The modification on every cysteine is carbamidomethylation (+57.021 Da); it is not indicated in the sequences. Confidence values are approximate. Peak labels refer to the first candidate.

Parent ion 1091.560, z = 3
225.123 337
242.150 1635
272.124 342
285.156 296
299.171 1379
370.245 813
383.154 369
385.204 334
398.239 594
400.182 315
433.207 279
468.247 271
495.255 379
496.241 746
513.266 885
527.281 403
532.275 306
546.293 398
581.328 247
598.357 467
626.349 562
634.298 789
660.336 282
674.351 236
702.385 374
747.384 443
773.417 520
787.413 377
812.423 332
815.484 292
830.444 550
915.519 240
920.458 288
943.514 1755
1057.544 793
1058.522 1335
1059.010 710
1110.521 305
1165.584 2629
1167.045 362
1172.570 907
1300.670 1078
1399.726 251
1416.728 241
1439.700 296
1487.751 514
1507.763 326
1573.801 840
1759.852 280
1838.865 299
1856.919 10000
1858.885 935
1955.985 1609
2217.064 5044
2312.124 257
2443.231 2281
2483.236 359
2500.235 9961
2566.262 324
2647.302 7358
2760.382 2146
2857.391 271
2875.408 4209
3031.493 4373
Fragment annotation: {"y5": 634.298, "y6": 747.384, "y9": 1057.544, "y10": 1172.570, "y11": 1300.670, "y12": 1399.726, "y14": 1573.801, "y14++": 787.413, "y16": 1759.852, "y17": 1856.919, "y18": 1955.985, "y19++": 1058.522, "y20": 2217.064, "y22": 2443.231, "y23": 2500.235, "y24": 2647.302, "y25": 2760.382, "y26": 2875.408, "y27++": 1487.751, "y28": 3031.493, "b2": 242.150, "b3": 299.171, "b4": 398.239, "b5": 513.266, "b6": 626.349, "b7": 773.417, "b8": 830.444, "b9": 943.514, "b13": 1416.728, "b22++": 1165.584, "y17-NH3++": 920.458, "y23-NH3": 2483.236, "y26-H2O": 2857.391, "y28-NH3++": 1507.763, "b2-NH3": 225.123, "b5-H2O": 495.255, "b5-NH3": 496.241, "b8-H2O": 812.423, "b22-H2O": 2312.124, "a4": 370.245, "a6": 598.357, "internal GVD": 272.124, "internal QGV": 285.156, "internal GVDL": 385.204, "internal QGVD": 400.182, "internal DLFG": 433.207}
Candidates, best first:
  LQGVDLFGIITCVPGESSVKDNPVIACLDR (confidence 99%)
Modifications: only the fixed ones; Chemical formula: C142H234N38O46S2; Explained intensity: 91%; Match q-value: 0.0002; Neutral mass: 3271.658 Da; Order not fixed by the main ion series: L1-Q2, G15-E16, P23-V24, A26-R30

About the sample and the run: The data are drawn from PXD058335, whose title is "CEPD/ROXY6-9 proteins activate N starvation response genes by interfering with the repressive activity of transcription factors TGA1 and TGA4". Species: Arabidopsis thaliana. Sample conditions: strain: Col-0; material: root; treatment: biotin 150 µM, 1 h; extract: streptavidin pull-down of biotinylated proteins. The proteins underwent trypsin digestion. Instrument: Q Exactive HF. Peaks come from MaxQuant's processed lists, in which most multiply charged fragments are given as 1+.